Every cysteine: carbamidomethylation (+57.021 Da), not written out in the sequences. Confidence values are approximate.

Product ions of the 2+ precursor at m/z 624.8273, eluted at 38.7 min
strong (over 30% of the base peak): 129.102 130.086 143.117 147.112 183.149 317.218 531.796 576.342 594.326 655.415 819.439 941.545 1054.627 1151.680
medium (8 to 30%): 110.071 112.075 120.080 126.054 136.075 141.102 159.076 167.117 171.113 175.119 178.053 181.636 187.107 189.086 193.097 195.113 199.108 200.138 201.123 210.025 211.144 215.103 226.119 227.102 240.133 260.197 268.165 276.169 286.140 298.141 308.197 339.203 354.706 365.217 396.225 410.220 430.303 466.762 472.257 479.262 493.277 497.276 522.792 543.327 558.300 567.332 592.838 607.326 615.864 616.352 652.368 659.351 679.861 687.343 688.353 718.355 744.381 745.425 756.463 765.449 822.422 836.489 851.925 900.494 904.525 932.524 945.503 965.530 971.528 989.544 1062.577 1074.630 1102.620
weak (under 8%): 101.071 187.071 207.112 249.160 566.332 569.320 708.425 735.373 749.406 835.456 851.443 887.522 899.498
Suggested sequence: GEPEALYAAVTK, firm
Monoisotopic mass: 1247.6398 Da
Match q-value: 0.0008
Order not shown by the fragments: G1-E2, Y7-T11
Marked peaks: 129.102 = y1-18, 531.796 = y10^2, 147.112 = y1, 130.086 = y1-17, 836.489 = y8, 136.075 = Imm-Y, 652.368 = y6, 965.530 = y9, 765.449 = y7, 1062.577 = y10, 159.076 = a2, 522.792 = y10-18^2, 187.071 = b2

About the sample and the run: Organism of origin: Mus musculus. Conditions of this sample: material: keratinocytes; genotype: Cre-inducible TurboID-MAP3K1 transgenic. Enzyme used for proteolysis: trypsin. The spectra come from Orbitrap Eclipse, and fragmentation was by HCD.